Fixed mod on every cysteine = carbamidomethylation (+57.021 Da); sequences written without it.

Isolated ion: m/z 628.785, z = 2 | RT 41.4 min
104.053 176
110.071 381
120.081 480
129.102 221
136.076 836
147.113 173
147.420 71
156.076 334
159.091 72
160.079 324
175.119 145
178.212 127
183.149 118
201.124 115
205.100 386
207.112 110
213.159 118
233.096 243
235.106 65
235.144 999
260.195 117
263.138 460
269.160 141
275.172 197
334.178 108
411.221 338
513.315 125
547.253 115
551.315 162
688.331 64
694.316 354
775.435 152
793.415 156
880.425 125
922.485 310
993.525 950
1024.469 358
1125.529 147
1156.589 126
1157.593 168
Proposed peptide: MTGSSVFDYIH (firm)
Modified residues: none
Elemental formula: C56H81N13O18S
Calculated mass: 1255.5543 Da
Matched intensity: 41%
Neutral mass: 1255.555 Da
Order taken from the database: G3-S4, S5-V6, D8-Y9
Explained peaks: y1 = 156.076 | y2 = 269.160 | y4 = 547.253 | y5 = 694.316 | y7 = 880.425 | y9 = 1024.469 | y10 = 1125.529 | b2 = 233.096 | a2 = 205.100 | internal-SVF = 334.178 | Imm-M = 104.053 | Imm-H = 110.071 | Imm-F = 120.081 | Imm-Y = 136.076

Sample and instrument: Synthetic tryptic peptides representing human proteins were made in pools of about 1,000 peptides and measured by LC-MS/MS. Runs differ by peptide pool and by fragmentation method (HCD, CID, ETD, EThCD), to build a spectral library for deep-learning spectrum prediction. The instrument in this experiment was Orbitrap Fusion ETD; ions were fragmented by HCD. Origin: chemical peptide synthesis.